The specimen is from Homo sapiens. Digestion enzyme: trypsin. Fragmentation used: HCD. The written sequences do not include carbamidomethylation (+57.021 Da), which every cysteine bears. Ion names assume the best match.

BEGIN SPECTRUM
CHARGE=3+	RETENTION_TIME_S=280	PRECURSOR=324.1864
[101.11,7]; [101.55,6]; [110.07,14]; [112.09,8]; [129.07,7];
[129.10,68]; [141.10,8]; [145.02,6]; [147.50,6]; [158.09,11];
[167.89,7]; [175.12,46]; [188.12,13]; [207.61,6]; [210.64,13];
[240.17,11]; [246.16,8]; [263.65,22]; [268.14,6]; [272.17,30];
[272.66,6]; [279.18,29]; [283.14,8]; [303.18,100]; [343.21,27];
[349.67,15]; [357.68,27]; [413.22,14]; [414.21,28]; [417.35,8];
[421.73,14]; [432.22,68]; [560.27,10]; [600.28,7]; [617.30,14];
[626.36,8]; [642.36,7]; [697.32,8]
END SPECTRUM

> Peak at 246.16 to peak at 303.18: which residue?
The spacing comes out at 57.02. That corresponds to glycine (G), residue mass 57.02.

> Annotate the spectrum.
y(3) 303.18 | y(4) 432.22 | b(2)++ 129.10 | y(1) 175.12 | y(4)-H2O 414.21 | y(7)++ 357.68 | y(6) 617.30 | y(8)++ 421.73 | y(8)-NH3++ 413.22 | b(2)-NH3 240.17 | y(1)-NH3 158.09 | y(7)-NH3 697.32 | R-NH3 immonium 112.09 | int. PGQ 283.14 | y(2) 246.16 | y(6)-NH3 600.28 | int. GA 129.07 | a(1) 101.11 | y(4)-H2O++ 207.61

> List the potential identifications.
KKPGQEGAR [very strong, 99%]

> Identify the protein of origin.
Small ribosomal subunit protein uS9m (MRPS9, P82933), residues 380 to 388.